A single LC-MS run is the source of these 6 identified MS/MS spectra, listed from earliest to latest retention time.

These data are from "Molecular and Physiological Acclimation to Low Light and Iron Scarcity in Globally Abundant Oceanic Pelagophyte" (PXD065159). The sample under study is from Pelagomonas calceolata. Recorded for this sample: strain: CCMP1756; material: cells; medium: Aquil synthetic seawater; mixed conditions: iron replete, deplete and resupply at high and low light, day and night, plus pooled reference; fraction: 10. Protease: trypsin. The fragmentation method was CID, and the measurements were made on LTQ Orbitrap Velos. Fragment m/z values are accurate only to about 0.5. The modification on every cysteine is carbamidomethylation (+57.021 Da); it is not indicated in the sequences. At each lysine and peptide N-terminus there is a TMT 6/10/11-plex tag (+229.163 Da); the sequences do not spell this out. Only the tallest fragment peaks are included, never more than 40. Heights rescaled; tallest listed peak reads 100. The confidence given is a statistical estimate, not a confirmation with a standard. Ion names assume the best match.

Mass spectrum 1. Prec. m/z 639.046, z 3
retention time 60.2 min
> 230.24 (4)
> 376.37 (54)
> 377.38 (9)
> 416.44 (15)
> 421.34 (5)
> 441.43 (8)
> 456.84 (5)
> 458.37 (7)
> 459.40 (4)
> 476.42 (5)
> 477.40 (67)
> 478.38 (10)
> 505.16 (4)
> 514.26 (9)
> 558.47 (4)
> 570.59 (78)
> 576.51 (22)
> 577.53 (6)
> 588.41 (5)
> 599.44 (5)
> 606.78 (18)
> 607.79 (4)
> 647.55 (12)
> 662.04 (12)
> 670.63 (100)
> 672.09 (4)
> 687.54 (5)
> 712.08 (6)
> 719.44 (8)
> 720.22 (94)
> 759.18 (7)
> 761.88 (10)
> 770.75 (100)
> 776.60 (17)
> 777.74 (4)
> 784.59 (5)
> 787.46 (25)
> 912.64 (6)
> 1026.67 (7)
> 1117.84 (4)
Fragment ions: 376.37 -> y1 +K | 477.40 -> y2 +T | 576.51 -> y3 +V | 647.55 -> y4 +A | 776.60 -> y5 +E | 458.37 -> b2 +VE | 784.59 -> b5 +VIN | 912.64 -> b7 +GA | 456.84 -> b7²⁺ | 1026.67 -> b8 +N | 514.26 -> b8²⁺ | 570.59 -> b9²⁺ +I | 720.22 -> b12²⁺ +EAV | 770.75 -> b13²⁺ +T | 558.47 -> y3-H2O | 670.63 -> b11²⁺ or b4 | 761.88 -> b13-H2O²⁺ or b13-NH3²⁺ | 377.38 -> y1+i | 478.38 -> y2+i | 577.53 -> y3+i | 777.74 -> y5+i
First choice: VEVINGANIEAVTK, confident, 99%
Mods: only the fixed ones | Theoretical neutral mass: 1914.1192 Da | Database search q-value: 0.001 | Protein: Thioredoxin domain-containing protein (PECAL_3P02490, A0A8J2SPR0) | Precursor neutral mass: 1914.116 Da | Order not fixed by the main ion series: V1-E2, V3-N5, G6-A7

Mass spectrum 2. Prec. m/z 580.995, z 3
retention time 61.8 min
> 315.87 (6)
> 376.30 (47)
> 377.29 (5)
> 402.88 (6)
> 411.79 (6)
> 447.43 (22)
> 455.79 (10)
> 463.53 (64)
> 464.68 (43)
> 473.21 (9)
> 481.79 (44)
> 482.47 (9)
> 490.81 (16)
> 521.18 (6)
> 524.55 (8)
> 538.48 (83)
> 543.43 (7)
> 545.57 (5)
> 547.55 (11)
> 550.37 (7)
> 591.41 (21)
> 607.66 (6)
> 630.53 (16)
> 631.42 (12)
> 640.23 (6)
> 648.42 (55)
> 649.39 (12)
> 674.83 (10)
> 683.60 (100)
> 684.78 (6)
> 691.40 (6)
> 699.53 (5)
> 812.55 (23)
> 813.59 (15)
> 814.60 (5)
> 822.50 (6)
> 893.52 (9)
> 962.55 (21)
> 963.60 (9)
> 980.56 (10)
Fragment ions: 376.30 -> y1 +K | 463.53 -> y2 +S | 591.41 -> y3 +Q | 648.42 -> y4 +G | 691.40 -> b5 | 822.50 -> b6 +M | 411.79 -> b6²⁺ | 893.52 -> b7 +A | 447.43 -> b7²⁺ | 980.56 -> b8 +S | 490.81 -> b8²⁺ | 547.55 -> b9²⁺ +L | 683.60 -> b12²⁺ +GQS | 402.88 -> b6-H2O²⁺ | 962.55 -> b8-H2O | 481.79 -> b8-H2O²⁺ | 538.48 -> b9-H2O²⁺ | 377.29 -> y1+i | 649.39 -> y4+i | 963.60 -> b8-H2O+i
First choice: VGGFTMASLGQSK, confident, 99%
Mods: only the fixed ones | Theoretical neutral mass: 1739.9646 Da | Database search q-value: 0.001 | Protein: magnesium chelatase (PCAL00307_LOCUS4578, A0A7S3ZNS4) | Precursor neutral mass: 1739.963 Da | Order not fixed by the main ion series: V1-T5

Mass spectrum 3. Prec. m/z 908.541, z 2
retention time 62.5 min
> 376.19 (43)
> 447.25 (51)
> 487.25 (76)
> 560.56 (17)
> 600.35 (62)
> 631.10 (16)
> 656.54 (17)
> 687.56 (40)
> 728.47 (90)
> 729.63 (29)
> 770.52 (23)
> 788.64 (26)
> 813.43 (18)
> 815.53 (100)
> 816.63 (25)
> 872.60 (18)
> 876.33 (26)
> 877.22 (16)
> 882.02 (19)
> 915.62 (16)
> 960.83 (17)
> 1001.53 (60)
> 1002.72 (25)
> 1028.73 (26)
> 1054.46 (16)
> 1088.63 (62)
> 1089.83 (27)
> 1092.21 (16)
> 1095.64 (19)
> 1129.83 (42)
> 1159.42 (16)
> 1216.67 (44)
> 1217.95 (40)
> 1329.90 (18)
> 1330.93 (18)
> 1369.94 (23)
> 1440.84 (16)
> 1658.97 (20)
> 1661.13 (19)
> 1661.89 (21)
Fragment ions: 376.19 -> y1 +K | 447.25 -> y2 +A | 560.56 -> y3 +I | 728.47 -> y5 +PA | 815.53 -> y6 +S | 1028.73 -> y8 +NV | 1129.83 -> y9 +T | 1216.67 -> y10 +S | 1329.90 -> y11 +L | 487.25 -> b2 +AW | 600.35 -> b3 +L | 687.56 -> b4 +S | 788.64 -> b5 +T | 1001.53 -> b7 +NV | 1088.63 -> b8 +S | 1369.94 -> b11 +PAI | 1440.84 -> b12 +A | 656.54 -> y11-H2O²⁺ | 770.52 -> b5-H2O | 729.63 -> y5+i | 816.63 -> y6+i | 1002.72 -> b7+i | 1089.83 -> b8+i | 1330.93 -> y11+i
First choice: AWLSTNVSPAIAK, confident, 99%
Mods: only the fixed ones | Theoretical neutral mass: 1815.0660 Da | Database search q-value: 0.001 | Precursor neutral mass: 1815.067 Da | Order not fixed by the main ion series: A1-W2, N6-V7, P9-A10

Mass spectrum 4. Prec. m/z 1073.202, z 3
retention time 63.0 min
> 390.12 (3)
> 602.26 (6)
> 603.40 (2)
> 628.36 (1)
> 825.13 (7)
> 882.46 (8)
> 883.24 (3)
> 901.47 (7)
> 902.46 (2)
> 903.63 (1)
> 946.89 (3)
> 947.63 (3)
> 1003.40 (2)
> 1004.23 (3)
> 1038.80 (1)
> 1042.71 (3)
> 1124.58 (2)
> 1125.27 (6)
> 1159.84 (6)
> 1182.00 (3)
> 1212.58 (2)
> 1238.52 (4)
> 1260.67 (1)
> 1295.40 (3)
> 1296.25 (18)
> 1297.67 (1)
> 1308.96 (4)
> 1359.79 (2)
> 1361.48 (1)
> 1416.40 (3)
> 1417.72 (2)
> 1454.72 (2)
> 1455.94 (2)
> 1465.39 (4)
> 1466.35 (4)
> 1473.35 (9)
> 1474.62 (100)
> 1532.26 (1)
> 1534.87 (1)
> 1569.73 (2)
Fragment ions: 628.36 -> y5 | 1212.58 -> y10 | 1454.72 -> y12 +EI | 1569.73 -> y13 +D | 1308.96 -> y21²⁺ | 390.12 -> b1 +C | 602.26 -> b3 +PD | 901.47 -> b6 +AID | 825.13 -> b11²⁺ | 882.46 -> b12²⁺ +D | 946.89 -> b13²⁺ +E | 1003.40 -> b14²⁺ +I | 1359.79 -> b20²⁺ | 1416.40 -> b21²⁺ +I | 1473.35 -> b22²⁺ +D | 603.40 -> b3+i | 902.46 -> b6+i
First choice: CPDAIDKSTSDDEIEINIDQIDPR, confident, 99%
Mods: only the fixed ones | Theoretical neutral mass: 3216.5862 Da | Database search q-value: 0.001 | Precursor neutral mass: 3216.584 Da | Order not fixed by the main ion series: P2-D3, A4-D6, K7-D11, E15-D19, P23-R24

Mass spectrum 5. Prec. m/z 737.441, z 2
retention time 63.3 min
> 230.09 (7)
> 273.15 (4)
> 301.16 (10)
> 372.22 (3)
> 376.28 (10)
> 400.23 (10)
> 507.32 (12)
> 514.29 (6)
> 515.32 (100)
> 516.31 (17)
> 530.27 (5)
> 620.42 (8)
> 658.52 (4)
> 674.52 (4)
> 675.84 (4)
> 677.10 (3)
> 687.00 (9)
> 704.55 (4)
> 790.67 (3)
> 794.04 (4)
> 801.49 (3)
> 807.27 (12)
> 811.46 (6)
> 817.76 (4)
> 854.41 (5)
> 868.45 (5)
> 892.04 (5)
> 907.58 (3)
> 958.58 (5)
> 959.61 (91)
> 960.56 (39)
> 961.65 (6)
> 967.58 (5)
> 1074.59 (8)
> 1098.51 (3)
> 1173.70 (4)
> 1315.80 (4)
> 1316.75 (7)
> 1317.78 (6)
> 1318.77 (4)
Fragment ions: 376.28 -> y1 +K | 507.32 -> y2 +M | 620.42 -> y3 +L | 959.61 -> y6 +PEL | 1074.59 -> y7 +D | 1173.70 -> y8 +V | 301.16 -> b1 +A | 400.23 -> b2 +V | 515.32 -> b3 +D | 854.41 -> b6 +PEL | 967.58 -> b7 +L | 1098.51 -> b8 +M | 273.15 -> a1 | 372.22 -> a2 | 516.31 -> b3+i | 960.56 -> y6+i
First choice: AVDPELLMK, confident, 99%
Mods: only the fixed ones | Theoretical neutral mass: 1472.8678 Da | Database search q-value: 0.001 | Protein: AAA+ ATPase domain-containing protein (PECAL_5P22770, A0A8J2SYS2) | Precursor neutral mass: 1472.867 Da | Order not fixed by the main ion series: P4-L6

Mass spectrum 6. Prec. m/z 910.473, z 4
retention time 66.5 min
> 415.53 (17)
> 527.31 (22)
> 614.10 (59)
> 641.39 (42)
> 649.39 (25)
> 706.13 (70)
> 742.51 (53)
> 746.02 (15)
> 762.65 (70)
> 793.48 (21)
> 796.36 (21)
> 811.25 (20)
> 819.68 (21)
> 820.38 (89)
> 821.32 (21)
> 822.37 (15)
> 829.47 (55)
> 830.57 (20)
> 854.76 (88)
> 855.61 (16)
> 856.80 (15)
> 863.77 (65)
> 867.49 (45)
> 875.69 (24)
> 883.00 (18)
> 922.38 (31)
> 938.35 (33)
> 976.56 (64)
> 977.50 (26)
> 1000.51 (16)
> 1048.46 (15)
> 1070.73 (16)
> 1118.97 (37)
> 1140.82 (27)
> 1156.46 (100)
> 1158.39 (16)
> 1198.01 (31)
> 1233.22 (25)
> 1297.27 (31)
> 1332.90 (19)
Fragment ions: 527.31 -> y5 | 641.39 -> y6 +N | 742.51 -> y7 +T | 976.56 -> y9 +FS | 922.38 -> y18²⁺ | 614.10 -> b9²⁺ | 649.39 -> b10²⁺ +A | 706.13 -> b11²⁺ +L | 762.65 -> b12²⁺ +L | 863.77 -> b14²⁺ +DS | 1140.82 -> b20²⁺ | 415.53 -> b5²⁺ or y8²⁺ | 829.47 -> y8 or b5 | 977.50 -> y9+i
First choice: RPQFAPGQDALLDSAPPSDSLAQAFSTNPAAIR, probable, 90%
Mods: only the fixed ones | Theoretical neutral mass: 3637.8692 Da | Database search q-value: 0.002 | Precursor neutral mass: 3637.863 Da | Order not fixed by the main ion series: R1-D9, D13-S14, P16-S20, L21-A24, F25-S26, P29-R33